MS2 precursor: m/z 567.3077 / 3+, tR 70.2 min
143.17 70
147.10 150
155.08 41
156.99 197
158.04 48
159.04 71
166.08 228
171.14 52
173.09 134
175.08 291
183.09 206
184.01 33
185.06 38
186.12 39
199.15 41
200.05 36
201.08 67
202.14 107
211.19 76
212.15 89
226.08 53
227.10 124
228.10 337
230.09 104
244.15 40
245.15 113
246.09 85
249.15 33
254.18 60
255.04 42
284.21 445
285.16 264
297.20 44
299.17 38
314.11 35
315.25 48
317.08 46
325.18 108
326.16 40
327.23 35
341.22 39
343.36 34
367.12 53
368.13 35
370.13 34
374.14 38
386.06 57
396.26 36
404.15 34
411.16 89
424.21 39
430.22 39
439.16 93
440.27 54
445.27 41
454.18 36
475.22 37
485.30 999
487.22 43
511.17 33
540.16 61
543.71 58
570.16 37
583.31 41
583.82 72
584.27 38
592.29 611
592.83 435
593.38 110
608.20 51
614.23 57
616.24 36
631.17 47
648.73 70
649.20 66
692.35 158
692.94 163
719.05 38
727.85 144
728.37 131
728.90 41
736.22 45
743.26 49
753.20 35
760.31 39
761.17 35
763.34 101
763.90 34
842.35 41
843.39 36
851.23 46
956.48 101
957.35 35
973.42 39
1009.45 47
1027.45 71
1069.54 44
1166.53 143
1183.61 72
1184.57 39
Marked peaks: [(166.08, "y(2)++ +RR"), (760.31, "y(6)"), (973.42, "y(8) +NV"), (1183.61, "y(10) +PL"), (592.29, "y(10)++"), (692.35, "y(12)++ +SI"), (727.85, "y(13)++ +A"), (317.08, "b(4)"), (404.15, "b(5) +S"), (1069.54, "b(11)"), (956.48, "y(8)-NH3"), (228.10, "b(3)-H2O"), (299.17, "b(4)-H2O"), (147.10, "a(2)"), (156.99, "b(2)-H2O or y(1)-H2O"), (175.08, "y(1) or b(2)"), (763.34, "y(14)++ or b(15)++"), (957.35, "y(8)-NH3 M+1"), (1184.57, "y(10) M+1")]
Peptide: SSAASIPLNVEAQTRR
Estimated probability: 99%
Molecular formula: C70H122N24O25 | Matched intensity: 28% | Cleavages seen: 8 of 15 | Source protein: L-cystine transporter TcyP (tcyP, P77529) | Organism: Escherichia coli | Observed mass: 1698.901 Da | Order not shown by the fragments: S1-A3, P7-L8, N9-V10, A12-T14

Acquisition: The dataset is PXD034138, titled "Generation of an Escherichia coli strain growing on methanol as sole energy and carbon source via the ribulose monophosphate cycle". The sample was prepared from Escherichia coli. The sample: material: cells. Digestion: trypsin. Spectra from Orbitrap Fusion Lumos. Low-resolution MS/MS; allow 0.5 m/z on fragment masses.